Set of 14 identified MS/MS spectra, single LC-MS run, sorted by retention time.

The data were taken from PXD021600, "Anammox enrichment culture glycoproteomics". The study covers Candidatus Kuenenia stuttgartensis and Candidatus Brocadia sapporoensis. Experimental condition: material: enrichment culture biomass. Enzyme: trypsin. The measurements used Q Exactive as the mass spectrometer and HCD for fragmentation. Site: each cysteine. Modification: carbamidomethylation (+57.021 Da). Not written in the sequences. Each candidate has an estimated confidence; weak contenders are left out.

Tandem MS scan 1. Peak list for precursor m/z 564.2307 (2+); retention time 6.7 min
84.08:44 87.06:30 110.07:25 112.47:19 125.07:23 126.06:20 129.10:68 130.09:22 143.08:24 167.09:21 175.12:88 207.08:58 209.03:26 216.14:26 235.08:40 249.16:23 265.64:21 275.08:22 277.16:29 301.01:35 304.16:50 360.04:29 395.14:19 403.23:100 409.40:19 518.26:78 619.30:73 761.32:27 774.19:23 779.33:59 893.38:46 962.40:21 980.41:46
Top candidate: M(ox)SNCTDVER
P(correct): 0.99
Competing matches: none close
Molecular formula: C41H70N14O19S2
Calculated mass: 1126.4383 Da
Precursor mass error: +7.6 ppm
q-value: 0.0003
Matched peaks: 87.06 immonium N | 175.12 y1 | 207.08 a2 | 235.08 b2 | 275.08 int(NC) | 304.16 y2 | 403.23 y3 | 518.26 y4 | 619.30 y5 | 761.32 y6-H2O | 779.33 y6 | 893.38 y7 | 962.40 y8-H2O | 980.41 y8

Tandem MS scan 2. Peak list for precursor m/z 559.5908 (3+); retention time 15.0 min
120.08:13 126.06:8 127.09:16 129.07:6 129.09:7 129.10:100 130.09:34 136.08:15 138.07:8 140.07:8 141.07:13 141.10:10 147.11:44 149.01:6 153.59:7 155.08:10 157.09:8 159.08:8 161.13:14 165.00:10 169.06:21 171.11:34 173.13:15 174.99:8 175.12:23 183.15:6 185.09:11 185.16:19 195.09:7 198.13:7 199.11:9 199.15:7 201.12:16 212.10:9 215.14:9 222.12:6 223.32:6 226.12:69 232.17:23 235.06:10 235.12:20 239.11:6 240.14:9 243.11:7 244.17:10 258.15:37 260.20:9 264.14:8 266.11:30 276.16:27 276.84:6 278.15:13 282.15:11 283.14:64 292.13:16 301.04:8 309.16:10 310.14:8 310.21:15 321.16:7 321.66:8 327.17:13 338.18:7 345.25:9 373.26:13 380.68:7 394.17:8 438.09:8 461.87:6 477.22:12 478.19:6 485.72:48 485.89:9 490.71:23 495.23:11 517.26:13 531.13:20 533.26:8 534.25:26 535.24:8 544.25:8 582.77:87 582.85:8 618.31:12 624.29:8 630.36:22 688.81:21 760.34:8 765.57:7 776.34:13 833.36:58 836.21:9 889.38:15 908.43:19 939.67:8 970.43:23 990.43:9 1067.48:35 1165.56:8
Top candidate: EGPQTPPHGGGEQEEK
P(correct): 0.99
Competing matches: none close
Molecular formula: C69H105N21O28
Calculated mass: 1675.7438 Da
Precursor mass error: +4.0 ppm
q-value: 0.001
From protein: Chaperone protein DnaK (hsp70, Q1Q6N6)
Matched peaks: 129.10 y1-H2O | 130.09 y1-NH3 | 147.11 y1 | 159.08 a2 | 169.06 b2-H2O | 258.15 y2-H2O | 266.11 b3-H2O | 276.16 y2 | 283.14 int(GPQ) | 309.16 int(PQT-H2O) | 327.17 int(PQT) | 394.17 b4-H2O | 485.72 y9^2+ | 495.23 b5-H2O | 533.26 y4 | 534.25 y10^2+ | 582.77 y11^2+ | 624.29 y12-H2O^2+ | 688.81 y13-NH3^2+ | 776.34 y7 | 833.36 y8 | 970.43 y9 | 1067.48 y10

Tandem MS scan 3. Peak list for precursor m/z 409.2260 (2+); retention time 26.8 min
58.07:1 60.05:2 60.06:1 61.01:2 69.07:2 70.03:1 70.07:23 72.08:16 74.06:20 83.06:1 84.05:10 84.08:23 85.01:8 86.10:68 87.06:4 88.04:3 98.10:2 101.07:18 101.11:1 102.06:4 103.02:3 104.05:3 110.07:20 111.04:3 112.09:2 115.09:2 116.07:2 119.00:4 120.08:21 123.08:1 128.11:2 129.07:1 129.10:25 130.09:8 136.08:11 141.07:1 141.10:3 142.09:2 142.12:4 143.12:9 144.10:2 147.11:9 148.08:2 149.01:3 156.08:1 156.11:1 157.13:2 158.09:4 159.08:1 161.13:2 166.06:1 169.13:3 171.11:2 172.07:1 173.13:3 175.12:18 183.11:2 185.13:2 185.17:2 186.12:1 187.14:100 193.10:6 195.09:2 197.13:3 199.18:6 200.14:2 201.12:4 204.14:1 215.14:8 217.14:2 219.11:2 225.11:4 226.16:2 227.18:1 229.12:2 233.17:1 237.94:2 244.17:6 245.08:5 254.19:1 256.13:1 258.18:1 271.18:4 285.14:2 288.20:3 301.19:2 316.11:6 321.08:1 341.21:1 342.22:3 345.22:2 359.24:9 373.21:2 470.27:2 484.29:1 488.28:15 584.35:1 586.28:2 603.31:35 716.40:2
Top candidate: TLDEALR
P(correct): 0.99
Competing matches: none close
Molecular formula: C34H60N10O13
Calculated mass: 816.4341 Da
Precursor mass error: +4.1 ppm
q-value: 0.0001
From protein: Scaffold protein (nifU, Q1PY51)
Matched peaks: 74.06 a1 | 84.05 immonium E-H2O | 86.10 immonium L/I | 88.04 immonium D | 102.06 immonium E | 112.09 immonium R-NH3 | 157.13 int(AL-CO) | 158.09 y1-NH3 | 175.12 y1 | 185.13 int(AL) | 187.14 a2 | 197.13 b2-H2O | 201.12 int(LD-CO) | 215.14 b2 | 229.12 int(LD) | 245.08 int(DE) | 271.18 y2-NH3 | 288.20 y2 | 316.11 int(DEA) | 342.22 y3-NH3 | 359.24 y3 | 470.27 y4-H2O | 488.28 y4 | 586.28 y5-NH3 | 603.31 y5 | 716.40 y6

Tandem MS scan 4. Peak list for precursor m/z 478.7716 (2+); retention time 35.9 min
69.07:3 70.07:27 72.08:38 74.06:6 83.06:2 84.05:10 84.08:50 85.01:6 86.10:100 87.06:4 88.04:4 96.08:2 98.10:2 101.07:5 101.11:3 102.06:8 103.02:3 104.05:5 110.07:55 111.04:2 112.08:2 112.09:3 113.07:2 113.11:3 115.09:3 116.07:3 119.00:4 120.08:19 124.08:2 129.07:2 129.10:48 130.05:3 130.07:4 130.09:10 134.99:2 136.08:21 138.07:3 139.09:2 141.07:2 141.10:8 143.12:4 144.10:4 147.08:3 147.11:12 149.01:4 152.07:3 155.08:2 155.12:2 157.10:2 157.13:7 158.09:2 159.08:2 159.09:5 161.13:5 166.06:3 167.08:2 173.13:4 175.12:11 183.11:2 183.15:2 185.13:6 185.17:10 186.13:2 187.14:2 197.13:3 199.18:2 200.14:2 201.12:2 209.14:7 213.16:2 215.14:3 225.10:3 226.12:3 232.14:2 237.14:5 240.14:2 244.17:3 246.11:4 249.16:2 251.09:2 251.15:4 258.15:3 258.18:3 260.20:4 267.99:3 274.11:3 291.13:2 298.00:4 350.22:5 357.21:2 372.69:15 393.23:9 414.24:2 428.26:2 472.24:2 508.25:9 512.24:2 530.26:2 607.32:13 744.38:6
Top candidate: VLHVDFAR
P(correct): 0.90
Competing matches: none close
Molecular formula: C44H69N13O11
Calculated mass: 955.5240 Da
Precursor mass error: +4.9 ppm
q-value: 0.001
From protein: Large ribosomal subunit protein bL25 (RplY, Q1Q7H1)
Matched peaks: 72.08 immonium V | 86.10 immonium L/I | 88.04 immonium D | 110.07 immonium H | 112.09 immonium R-NH3 | 120.08 immonium F | 158.09 y1-NH3 | 175.12 y1 | 185.17 a2 | 209.14 int(HV-CO) | 213.16 b2 | 237.14 int(HV) | 246.11 y4-NH3^2+ | 251.15 int(LH) | 350.22 b3 | 372.69 y6^2+ | 393.23 y3 | 508.25 y4 | 607.32 y5 | 744.38 y6

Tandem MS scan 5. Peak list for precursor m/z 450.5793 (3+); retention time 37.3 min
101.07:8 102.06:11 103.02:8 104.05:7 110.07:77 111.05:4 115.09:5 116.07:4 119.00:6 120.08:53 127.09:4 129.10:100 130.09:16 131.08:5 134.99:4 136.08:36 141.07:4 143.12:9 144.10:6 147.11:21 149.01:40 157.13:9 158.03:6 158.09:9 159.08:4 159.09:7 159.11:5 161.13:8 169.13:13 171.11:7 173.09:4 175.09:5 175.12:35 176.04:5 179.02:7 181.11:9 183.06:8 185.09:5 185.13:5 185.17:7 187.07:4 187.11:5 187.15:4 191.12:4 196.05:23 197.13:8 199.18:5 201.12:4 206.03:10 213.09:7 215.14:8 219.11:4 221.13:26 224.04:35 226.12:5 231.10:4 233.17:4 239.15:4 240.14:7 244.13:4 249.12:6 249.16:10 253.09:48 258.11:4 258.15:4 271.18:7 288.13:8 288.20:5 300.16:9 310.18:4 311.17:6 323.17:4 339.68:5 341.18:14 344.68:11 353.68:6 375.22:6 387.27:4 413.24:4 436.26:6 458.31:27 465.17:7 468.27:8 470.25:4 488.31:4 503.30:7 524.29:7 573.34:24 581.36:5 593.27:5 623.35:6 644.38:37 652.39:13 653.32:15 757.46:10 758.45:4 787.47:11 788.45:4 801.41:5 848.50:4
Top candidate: HDPDKLADAVLR
P(correct): 0.99
Competing matches: none close
Molecular formula: C58H96N18O19
Calculated mass: 1348.7099 Da
Precursor mass error: +4.6 ppm
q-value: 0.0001
From protein: Putative gluconeogenesis factor (KsCSTR_28560, A0A2C9CKJ5)
Matched peaks: 110.07 immonium H | 158.09 y1-NH3 | 175.12 y1 | 253.09 b2 | 258.11 int(ADA) | 271.18 y2-NH3 | 288.13 b5-H2O^2+ | 288.20 y2 | 300.16 int(LAD) | 341.18 int(PDK) | 344.68 b6-H2O^2+ | 353.68 b6^2+ | 387.27 y3 | 458.31 y4 | 465.17 b4 | 573.34 y5 | 593.27 b5 | 644.38 y6 | 757.46 y7

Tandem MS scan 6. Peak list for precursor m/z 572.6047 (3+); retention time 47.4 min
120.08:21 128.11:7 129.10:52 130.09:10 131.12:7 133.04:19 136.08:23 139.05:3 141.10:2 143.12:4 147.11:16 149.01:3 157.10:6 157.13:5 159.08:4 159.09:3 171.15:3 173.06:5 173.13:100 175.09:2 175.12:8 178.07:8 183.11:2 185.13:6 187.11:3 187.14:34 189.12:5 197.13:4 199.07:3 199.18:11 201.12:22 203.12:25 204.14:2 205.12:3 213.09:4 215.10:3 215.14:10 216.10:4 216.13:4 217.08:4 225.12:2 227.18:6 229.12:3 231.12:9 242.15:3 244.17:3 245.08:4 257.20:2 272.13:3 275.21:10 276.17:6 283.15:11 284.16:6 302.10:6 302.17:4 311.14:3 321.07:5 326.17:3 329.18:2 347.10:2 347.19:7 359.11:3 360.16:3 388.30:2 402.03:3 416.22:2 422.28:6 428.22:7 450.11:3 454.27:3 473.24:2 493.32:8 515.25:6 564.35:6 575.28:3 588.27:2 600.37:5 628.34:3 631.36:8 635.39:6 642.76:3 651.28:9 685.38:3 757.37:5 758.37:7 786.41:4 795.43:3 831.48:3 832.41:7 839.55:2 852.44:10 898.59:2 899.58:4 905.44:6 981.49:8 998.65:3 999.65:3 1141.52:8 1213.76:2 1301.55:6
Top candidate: SITLCCEGCAAAFKK
P(correct): 0.99
Competing matches: none close
Molecular formula: C71H118N20O23S3
Calculated mass: 1714.7841 Da
Precursor mass error: +4.8 ppm
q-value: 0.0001
From protein: Exported protein (KsCSTR_28510, A0A2C9CKJ6)
Matched peaks: 120.08 immonium F | 129.10 y1-H2O | 130.09 y1-NH3 | 133.04 immonium C(cam) | 147.11 y1 | 173.13 a2 | 183.11 b2-H2O | 201.12 b2 | 257.20 y2-H2O | 275.21 y2 | 284.16 b3-H2O | 302.17 b3 | 347.10 int(CEG) | 422.28 y3 | 450.11 int(CCE) | 493.32 y4 | 564.35 y5 | 635.39 y6 | 642.76 y11-NH3^2+ | 651.28 y11^2+ | 795.43 y7 | 852.44 y8 | 981.49 y9 | 1141.52 y10 | 1301.55 y11

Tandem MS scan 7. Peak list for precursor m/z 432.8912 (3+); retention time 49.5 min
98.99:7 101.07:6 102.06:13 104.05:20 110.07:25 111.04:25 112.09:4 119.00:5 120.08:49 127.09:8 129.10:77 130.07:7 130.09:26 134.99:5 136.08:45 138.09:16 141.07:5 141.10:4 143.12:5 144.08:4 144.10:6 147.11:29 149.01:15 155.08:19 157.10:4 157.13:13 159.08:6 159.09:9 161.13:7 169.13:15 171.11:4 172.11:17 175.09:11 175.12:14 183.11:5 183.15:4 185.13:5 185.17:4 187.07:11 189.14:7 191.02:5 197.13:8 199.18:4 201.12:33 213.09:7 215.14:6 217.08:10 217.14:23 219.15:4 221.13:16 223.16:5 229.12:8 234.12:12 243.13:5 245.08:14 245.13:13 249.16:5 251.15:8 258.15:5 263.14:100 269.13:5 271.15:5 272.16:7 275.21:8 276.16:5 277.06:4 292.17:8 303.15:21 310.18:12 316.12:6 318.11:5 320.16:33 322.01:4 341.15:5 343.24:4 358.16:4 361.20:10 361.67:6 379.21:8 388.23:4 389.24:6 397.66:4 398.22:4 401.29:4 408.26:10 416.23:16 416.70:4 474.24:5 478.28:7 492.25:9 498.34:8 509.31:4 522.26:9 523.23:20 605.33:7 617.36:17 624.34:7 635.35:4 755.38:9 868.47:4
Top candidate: LADELMDAYKK
P(correct): 0.90
Competing matches: none close
Molecular formula: C57H93N13O19S
Calculated mass: 1295.6431 Da
Precursor mass error: +6.6 ppm
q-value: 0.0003
From protein: Small ribosomal subunit protein uS7 (rpsG, Q1Q142)
Matched peaks: 102.06 immonium E | 104.05 immonium M | 129.10 y1-H2O | 130.09 y1-NH3 | 136.08 immonium Y | 147.11 y1 | 157.13 a2 | 185.13 b2 | 272.16 a3 | 275.21 y2 | 509.31 y4 | 624.34 y5 | 755.38 y6 | 868.47 y7

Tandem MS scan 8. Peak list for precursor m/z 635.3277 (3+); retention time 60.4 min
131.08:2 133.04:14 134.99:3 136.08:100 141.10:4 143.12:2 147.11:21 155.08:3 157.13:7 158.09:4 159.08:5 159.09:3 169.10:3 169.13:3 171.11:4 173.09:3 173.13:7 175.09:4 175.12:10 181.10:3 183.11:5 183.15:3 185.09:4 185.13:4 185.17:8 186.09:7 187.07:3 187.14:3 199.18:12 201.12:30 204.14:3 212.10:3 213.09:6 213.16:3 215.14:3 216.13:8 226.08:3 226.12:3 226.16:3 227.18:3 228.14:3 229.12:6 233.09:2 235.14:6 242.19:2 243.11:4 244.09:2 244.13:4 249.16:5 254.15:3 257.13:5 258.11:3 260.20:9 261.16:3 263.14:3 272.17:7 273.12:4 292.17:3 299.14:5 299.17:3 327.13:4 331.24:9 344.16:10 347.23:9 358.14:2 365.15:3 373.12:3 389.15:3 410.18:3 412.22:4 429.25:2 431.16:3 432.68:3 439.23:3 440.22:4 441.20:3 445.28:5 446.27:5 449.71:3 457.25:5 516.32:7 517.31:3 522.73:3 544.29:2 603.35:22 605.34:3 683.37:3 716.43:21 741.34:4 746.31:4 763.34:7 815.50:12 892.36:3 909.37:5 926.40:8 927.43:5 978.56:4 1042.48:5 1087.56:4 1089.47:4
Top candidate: YKDNQNYYVLSANALK
P(correct): 0.99
Competing matches: none close
Molecular formula: C86H130N22O27
Calculated mass: 1902.9476 Da
Precursor mass error: +7.2 ppm
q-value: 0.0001
Matched peaks: 136.08 immonium Y | 147.11 y1 | 242.19 y2-H2O | 257.13 int(ANA) | 260.20 y2 | 273.12 int(SAN) | 292.17 b2 | 299.17 int(NAL) | 331.24 y3 | 344.16 int(SANA) | 358.14 int(DNQ) | 445.28 y4 | 516.32 y5 | 603.35 y6 | 683.37 y12-H2O^2+ | 716.43 y7 | 746.31 b6-NH3 | 763.34 b6 | 815.50 y8 | 909.37 b7-NH3 | 926.40 b7 | 978.56 y9 | 1089.47 b8

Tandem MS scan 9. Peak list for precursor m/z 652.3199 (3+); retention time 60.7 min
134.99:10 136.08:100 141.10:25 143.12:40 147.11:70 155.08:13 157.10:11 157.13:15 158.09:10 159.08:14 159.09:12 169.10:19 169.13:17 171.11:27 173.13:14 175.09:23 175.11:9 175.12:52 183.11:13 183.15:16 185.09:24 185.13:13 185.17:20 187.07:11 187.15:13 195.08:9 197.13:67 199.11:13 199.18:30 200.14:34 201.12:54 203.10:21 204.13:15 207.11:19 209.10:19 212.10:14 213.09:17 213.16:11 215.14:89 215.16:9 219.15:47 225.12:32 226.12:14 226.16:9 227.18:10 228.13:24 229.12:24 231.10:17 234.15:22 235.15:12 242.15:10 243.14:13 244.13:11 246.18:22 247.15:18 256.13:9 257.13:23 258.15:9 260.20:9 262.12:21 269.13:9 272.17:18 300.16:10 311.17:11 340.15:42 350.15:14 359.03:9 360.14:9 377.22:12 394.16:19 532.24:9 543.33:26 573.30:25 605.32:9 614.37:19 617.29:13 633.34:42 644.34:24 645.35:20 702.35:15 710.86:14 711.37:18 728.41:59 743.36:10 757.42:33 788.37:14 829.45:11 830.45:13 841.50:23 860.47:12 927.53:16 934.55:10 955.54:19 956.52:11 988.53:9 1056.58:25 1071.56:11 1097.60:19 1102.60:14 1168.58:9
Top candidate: EIDLPDHM(ox)QNIGAQMVK
P(correct): 0.90
Competing matches: none close
Molecular formula: C82H135N23O28S2
Calculated mass: 1953.9288 Da
Precursor mass error: +4.6 ppm
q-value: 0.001
Matched peaks: 147.11 y1 | 215.14 a2 | 225.12 b2-H2O | 243.14 b2 | 246.18 y2 | 340.15 b3-H2O | 377.22 y3 | 633.34 y6 | 860.47 y8 | 988.53 y9 | 1071.56 y10-CH4SO

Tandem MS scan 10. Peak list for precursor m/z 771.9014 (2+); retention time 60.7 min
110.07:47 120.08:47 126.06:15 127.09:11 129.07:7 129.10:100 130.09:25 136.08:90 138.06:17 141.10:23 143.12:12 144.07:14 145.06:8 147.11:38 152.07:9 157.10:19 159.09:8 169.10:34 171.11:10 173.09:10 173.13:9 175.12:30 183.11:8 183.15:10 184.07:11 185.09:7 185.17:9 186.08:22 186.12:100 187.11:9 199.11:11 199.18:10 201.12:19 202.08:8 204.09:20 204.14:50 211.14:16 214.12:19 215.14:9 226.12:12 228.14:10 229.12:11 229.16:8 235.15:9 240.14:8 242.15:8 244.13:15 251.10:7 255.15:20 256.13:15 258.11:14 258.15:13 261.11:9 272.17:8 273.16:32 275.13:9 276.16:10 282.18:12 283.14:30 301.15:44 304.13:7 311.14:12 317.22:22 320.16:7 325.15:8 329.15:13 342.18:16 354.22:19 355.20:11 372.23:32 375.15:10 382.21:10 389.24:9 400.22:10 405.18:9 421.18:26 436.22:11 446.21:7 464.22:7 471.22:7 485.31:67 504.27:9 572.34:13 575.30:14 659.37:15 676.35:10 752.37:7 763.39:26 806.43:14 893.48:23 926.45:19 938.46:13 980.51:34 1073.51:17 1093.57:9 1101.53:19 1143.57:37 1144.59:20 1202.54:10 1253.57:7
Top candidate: VGSGVYSSFSSPAIGK
P(correct): 0.90
Competing matches: none close
Molecular formula: C69H107N17O23
Calculated mass: 1541.7726 Da
Precursor mass error: +10.2 ppm
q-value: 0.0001
From protein: Cell surface protein (yxaL_3, A0A2C9CHV5)
Matched peaks: 120.08 immonium F | 129.10 a2 | 130.09 y1-NH3 | 136.08 immonium Y | 141.10 int(PA-CO) | 143.12 int(IG-CO) | 145.06 int(GS) | 147.11 y1 | 157.10 b2 | 169.10 int(PA) | 171.11 int(IG) | 184.07 int(GSG-H2O) | 185.09 int(SP) | 186.12 y2-H2O | 187.11 y2-NH3 | 202.08 int(GSG) | 204.14 y2 | 226.12 b3-H2O | 242.15 int(AIG) | 244.13 b3 | 251.10 int(YS) | 256.13 int(SPA) | 273.16 a4 | 282.18 int(PAI) | 283.14 b4-H2O | 301.15 b4 | 317.22 y3 | 320.16 int(GVY) | 372.23 a5 | 382.21 b5-H2O | 400.22 b5 | 485.31 y5 | 572.34 y6 | 659.37 y7 | 763.39 parent-NH3^2+ | 893.48 y9 | 980.51 y10 | 1143.57 y11
Another precursor seems to contribute: NVQEFYSTADIEK [z=2] - 214.12 b2 | 276.16 y2 | 342.18 b3 | 389.24 y3 | 471.22 b4 | 504.27 y4 | 575.30 y5 | 676.35 y6 | 926.45 y8

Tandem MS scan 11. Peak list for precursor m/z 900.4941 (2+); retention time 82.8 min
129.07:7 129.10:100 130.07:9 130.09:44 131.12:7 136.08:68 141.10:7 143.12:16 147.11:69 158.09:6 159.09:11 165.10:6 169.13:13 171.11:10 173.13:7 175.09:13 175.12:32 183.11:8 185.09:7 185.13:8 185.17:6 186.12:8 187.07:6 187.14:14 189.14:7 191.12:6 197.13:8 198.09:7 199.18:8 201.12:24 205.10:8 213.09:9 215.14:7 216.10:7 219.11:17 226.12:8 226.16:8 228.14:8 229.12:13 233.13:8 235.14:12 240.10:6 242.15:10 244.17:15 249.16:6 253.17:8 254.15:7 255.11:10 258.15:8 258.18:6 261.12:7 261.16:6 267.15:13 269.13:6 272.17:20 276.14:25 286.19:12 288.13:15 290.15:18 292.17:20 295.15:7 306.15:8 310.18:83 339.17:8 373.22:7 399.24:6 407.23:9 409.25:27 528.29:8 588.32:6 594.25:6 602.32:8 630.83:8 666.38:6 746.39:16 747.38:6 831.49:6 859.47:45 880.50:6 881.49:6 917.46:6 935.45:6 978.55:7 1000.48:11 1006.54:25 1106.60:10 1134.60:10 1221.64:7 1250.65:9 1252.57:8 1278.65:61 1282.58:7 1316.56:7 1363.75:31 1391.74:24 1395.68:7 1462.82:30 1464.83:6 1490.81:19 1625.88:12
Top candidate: LREEFALFQSGIVYK
P(correct): 0.99
Competing matches: none close
Molecular formula: C85H130N20O23
Calculated mass: 1798.9618 Da
Precursor mass error: +6.6 ppm
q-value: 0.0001
Matched peaks: 129.10 y1-H2O | 130.09 y1-NH3 | 136.08 immonium Y | 147.11 y1 | 253.17 b2-NH3 | 258.15 int(SGI) | 292.17 y2-H2O | 310.18 y2 | 399.24 b3 | 409.25 y3 | 630.83 b11-H2O^2+ | 666.38 y6 | 746.39 b6 | 859.47 b7 | 978.55 a8 | 1006.54 b8 | 1134.60 b9 | 1221.64 b10 | 1278.65 b11 | 1363.75 a12 | 1391.74 b12 | 1462.82 a13 | 1490.81 b13

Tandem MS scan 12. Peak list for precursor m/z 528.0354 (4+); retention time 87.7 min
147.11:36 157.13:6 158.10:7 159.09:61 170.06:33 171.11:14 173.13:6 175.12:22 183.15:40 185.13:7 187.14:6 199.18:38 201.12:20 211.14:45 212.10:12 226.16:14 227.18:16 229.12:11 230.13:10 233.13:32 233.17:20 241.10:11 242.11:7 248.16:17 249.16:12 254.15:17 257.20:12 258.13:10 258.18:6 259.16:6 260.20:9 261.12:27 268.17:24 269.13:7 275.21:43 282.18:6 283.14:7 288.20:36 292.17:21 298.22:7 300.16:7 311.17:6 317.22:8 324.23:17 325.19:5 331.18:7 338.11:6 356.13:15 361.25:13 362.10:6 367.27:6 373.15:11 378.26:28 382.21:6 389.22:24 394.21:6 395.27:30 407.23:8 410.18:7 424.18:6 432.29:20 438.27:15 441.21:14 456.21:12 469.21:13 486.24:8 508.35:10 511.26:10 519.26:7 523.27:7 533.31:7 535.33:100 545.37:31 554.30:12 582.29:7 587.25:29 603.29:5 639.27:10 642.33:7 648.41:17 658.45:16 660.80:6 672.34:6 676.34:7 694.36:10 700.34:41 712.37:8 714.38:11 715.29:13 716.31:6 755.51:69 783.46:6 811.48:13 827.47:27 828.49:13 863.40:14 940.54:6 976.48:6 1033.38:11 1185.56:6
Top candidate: WADILPKDDMLYLPYKK
P(correct): 0.99
Competing matches: none close
Molecular formula: C101H153N21O26S
Calculated mass: 2108.1016 Da
Precursor mass error: +5.1 ppm
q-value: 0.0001
From protein: Hypothetical (Triheme) protein (KsCSTR_28140, Q1Q0T9)
Matched peaks: 147.11 y1 | 159.09 immonium W | 230.13 a2 | 257.20 y2-H2O | 258.13 b2 | 258.18 y2-NH3 | 268.17 y4^2+ | 275.21 y2 | 300.16 int(ADI) | 324.23 int(ILP) | 362.10 int(DDM) | 373.15 b3 | 389.22 int(PYK) | 438.27 y3 | 456.21 int(PKDD) | 486.24 b4 | 519.26 b9-NH3^2+ | 535.33 y4 | 587.25 int(PKDDM) | 648.41 y5 | 700.34 int(PKDDML) | 811.48 y6 | 1185.56 b10

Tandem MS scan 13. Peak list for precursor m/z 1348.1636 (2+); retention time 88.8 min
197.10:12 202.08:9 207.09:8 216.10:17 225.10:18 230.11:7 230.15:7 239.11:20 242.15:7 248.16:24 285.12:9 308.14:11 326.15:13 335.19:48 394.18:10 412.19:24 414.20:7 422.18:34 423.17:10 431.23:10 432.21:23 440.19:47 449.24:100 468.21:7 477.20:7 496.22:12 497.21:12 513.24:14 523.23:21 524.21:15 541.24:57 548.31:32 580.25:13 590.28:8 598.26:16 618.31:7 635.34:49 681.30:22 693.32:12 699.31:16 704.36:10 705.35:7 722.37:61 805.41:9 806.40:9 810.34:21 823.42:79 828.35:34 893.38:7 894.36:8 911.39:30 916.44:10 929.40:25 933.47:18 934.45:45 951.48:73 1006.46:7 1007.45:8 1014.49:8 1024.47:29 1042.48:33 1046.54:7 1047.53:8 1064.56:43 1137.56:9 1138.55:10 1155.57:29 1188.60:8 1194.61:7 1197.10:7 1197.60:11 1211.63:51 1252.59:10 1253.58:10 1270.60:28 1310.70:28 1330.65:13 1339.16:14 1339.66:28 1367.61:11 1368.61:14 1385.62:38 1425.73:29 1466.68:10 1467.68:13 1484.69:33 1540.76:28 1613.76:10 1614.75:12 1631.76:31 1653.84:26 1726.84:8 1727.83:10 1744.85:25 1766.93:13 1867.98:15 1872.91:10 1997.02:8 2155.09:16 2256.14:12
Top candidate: NTSHTGTETLLDDVFIQTSSVNSTK
P(correct): 0.99
Competing matches: none close
Molecular formula: C113H183N31O45
Calculated mass: 2694.2984 Da
Precursor mass error: +5.3 ppm
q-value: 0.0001
Matched peaks: 197.10 int(SH-CO) | 202.08 int(NS) | 207.09 int(SH-H2O) | 216.10 b2 | 225.10 int(SH) | 230.11 int(QT) | 230.15 y2-H2O | 239.11 int(HT) | 242.15 int(IQ) | 248.16 y2 | 285.12 b3-H2O | 308.14 int(TSH-H2O) | 326.15 int(TSH) | 335.19 y3 | 412.19 a4 | 422.18 b4-H2O | 423.17 b4-NH3 | 431.23 y4-H2O | 432.21 y4-NH3 | 440.19 b4 | 449.24 y4 | 477.20 int(DDVF) | 513.24 a5 | 523.23 b5-H2O | 524.21 b5-NH3 | 541.24 b5 | 548.31 y5 | 580.25 b6-H2O | 598.26 b6 | 618.31 y6-NH3 | 635.34 y6 | 681.30 b7-H2O | 693.32 b13^2+ | 699.31 b7 | 704.36 y7-H2O | 705.35 y7-NH3 | 722.37 y7 | 805.41 y8-H2O | 806.40 y8-NH3 | 810.34 b8-H2O | 823.42 y8 | 828.35 b8 | 911.39 b9-H2O | 929.40 b9 | 933.47 y9-H2O | 934.45 y9-NH3 | 951.48 y9 | 1014.49 a10 | 1024.47 b10-H2O | 1042.48 b10 | 1046.54 y10-H2O | 1047.53 y10-NH3 | 1064.56 y10 | 1137.56 b11-H2O | 1138.55 b11-NH3 | 1155.57 b11 | 1188.60 y22-NH3^2+ | 1194.61 y11-NH3 | 1197.10 y22^2+ | 1197.60 y22^2+ isotope | 1211.63 y11 | 1252.59 b12-H2O | 1253.58 b12-NH3 | 1270.60 b12 | 1310.70 y12 | 1339.16 parent-H2O^2+ | 1339.66 parent-NH3^2+ | 1367.61 b13-H2O | 1368.61 b13-NH3 | 1385.62 b13 | 1425.73 y13 | 1466.68 b14-H2O | 1467.68 b14-NH3 | 1484.69 b14 | 1540.76 y14 | 1613.76 b15-H2O | 1614.75 b15-H2O isotope | 1631.76 b15 | 1653.84 y15 | 1726.84 b16-H2O | 1727.83 b16-NH3 | 1744.85 b16 | 1766.93 y16 | 1867.98 y17 | 1872.91 b17 | 1997.02 y18 | 2155.09 y20 | 2256.14 y21

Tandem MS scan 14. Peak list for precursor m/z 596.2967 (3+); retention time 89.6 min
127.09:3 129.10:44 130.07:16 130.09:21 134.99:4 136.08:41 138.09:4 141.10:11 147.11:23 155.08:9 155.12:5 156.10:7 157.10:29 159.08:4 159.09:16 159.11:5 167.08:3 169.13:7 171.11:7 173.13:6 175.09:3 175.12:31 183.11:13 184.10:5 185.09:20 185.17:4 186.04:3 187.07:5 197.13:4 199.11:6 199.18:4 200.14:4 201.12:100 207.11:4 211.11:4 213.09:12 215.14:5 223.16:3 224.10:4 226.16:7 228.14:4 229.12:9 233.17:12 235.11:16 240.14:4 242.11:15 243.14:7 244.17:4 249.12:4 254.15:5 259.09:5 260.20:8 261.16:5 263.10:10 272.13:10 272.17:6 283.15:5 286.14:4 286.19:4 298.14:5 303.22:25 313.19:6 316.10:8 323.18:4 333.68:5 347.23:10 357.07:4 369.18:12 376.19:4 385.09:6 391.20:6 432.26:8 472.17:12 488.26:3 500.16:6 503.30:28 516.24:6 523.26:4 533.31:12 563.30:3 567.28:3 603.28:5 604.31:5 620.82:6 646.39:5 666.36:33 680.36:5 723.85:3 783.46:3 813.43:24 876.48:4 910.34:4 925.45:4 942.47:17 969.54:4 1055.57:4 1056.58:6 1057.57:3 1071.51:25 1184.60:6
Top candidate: SPGVDFIEEFYAEKR
P(correct): 0.99
Competing matches: none close
Molecular formula: C82H119N19O26
Calculated mass: 1785.8574 Da
Precursor mass error: +6.1 ppm
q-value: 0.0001
From protein: DNA-directed RNA polymerase subunit beta (rpoB, Q1Q128)
Matched peaks: 136.08 immonium Y | 157.10 a2 | 167.08 b2-H2O | 175.12 y1 | 185.09 b2 | 224.10 b3-H2O | 242.11 b3 | 254.15 int(PGV) | 272.13 int(GVD) | 286.19 y2-NH3 | 303.22 y2 | 323.18 b4-H2O | 333.68 y5^2+ | 369.18 int(PGVD) | 376.19 int(DFI) | 432.26 y3 | 503.30 y4 | 603.28 b6 | 666.36 y5 | 723.85 y11^2+ | 813.43 y6 | 925.45 y7-NH3 | 942.47 y7 | 1071.51 y8 | 1184.60 y9